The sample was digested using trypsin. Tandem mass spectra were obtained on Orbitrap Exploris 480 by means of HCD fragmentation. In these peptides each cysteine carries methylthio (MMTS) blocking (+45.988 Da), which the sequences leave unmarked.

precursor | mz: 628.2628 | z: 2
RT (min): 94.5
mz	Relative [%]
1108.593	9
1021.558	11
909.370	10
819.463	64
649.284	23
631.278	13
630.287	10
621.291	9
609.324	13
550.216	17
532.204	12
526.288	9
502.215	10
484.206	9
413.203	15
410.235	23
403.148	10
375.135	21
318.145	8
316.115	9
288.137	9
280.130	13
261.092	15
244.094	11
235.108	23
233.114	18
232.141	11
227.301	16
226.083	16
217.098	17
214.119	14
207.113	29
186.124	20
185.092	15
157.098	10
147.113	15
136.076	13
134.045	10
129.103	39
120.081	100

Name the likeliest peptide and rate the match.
{"FSAEDVMENVD": "99%"}

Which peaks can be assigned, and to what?
  134.045 y1
  233.114 y2
  235.108 b2
  550.216 b5
  649.284 b6
  909.370 b8
  217.098 b2-H2O
  288.137 b3-H2O
  532.204 b5-H2O
  631.278 b6-H2O
  207.113 a2
  621.291 a6
  316.115 int(AED)
  375.135 int(MEN)
  403.148 int(SAED)
  120.081 immonium F

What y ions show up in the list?
y1 and y2.

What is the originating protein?
Large ribosomal subunit protein uL24y (RPL26B, Q9FJX2), residues 136 to 146 (other genes whose proteins hold it: 1).